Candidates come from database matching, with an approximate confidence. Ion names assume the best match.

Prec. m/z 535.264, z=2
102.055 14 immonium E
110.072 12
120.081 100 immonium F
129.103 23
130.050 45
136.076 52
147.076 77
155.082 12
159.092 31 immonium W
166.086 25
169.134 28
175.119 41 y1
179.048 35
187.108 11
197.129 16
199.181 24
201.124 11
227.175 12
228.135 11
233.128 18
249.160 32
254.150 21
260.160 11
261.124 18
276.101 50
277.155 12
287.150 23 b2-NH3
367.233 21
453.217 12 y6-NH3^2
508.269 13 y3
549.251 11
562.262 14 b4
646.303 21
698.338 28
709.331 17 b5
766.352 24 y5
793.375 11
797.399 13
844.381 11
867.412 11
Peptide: FREEFWR - fairly high, 90%
Modifications: none
Formula: C51H68N14O12
Matched intensity: 30%
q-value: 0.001
Protein's organism: Homo sapiens
Observed mass: 1068.513 Da
Specificity: one end was not made by the enzyme

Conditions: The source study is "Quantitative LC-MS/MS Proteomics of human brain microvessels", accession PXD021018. The sample under study is from Homo sapiens. Label-free quantitative proteomics of microvessels isolated from human brain samples to measure drug-metabolizing enzymes, transporters and other proteins for use in physiologically based pharmacokinetic models. The samples are individual donor brains. Recorded for this sample: material: brain microvessels; extract: tryptic peptides (FASP). Proteolysis was carried out with trypsin. Fragmentation was carried out by HCD, with Q Exactive HF as the instrument.